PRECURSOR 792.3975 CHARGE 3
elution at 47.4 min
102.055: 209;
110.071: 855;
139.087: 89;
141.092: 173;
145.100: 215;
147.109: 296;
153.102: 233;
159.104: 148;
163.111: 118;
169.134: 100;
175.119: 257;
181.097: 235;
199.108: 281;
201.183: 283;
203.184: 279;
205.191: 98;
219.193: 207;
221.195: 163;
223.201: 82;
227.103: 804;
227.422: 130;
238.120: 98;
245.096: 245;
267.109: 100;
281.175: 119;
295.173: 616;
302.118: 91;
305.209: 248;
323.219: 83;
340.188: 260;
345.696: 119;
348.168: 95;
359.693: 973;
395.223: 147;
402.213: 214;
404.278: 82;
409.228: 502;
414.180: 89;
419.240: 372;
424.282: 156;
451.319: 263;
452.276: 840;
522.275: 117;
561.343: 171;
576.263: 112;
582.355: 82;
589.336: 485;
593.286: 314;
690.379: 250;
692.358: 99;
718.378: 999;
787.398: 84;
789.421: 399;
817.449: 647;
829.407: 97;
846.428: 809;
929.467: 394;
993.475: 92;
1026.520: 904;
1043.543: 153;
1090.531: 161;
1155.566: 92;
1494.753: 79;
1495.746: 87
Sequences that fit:
1) [+304.2054]-FHEVPELEPM[+15.9949]GPVC[+71.0371]PFR	0.70
2) [+304.2054]-FHEVPELEP[+15.9949]MGPVC[+71.0371]PFR	0.20
Observed mass: 2374.171 Da
Fragment ions (best match): y1 at 175.12 | y3 at 419.24 | y4 at 593.29 | y5 at 692.36 | y7 at 846.43 | y8 at 993.48 | y14++ at 829.41 | b1 at 452.28 | b2 at 589.34 | b2++ at 295.17 | b3 at 718.38 | b3++ at 359.69 | b4 at 817.45 | b4++ at 409.23 | b6 at 1043.54 | b6++ at 522.28 | y3-NH3 at 402.21 | y4-NH3 at 576.26 | y8-CH4SO at 929.47 | y9-CH4SO at 1026.52 | y10-CH4SO at 1155.57 | a1 at 424.28 | a2 at 561.34 | a3 at 690.38 | int PE-CO at 199.11 | int PE at 227.10 | int PM[+15.9949] at 245.10 | int HE at 267.11 | int PM[+15.9949]G at 302.12 | int PEL at 340.19 | E immonium at 102.06 | H immonium at 110.07 | cleaved tag at 305.21

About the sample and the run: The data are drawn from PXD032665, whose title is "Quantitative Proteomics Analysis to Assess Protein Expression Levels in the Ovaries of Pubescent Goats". The sample originates from Capra hircus. Digested with trypsin. Acquisition was done on Q Exactive HF.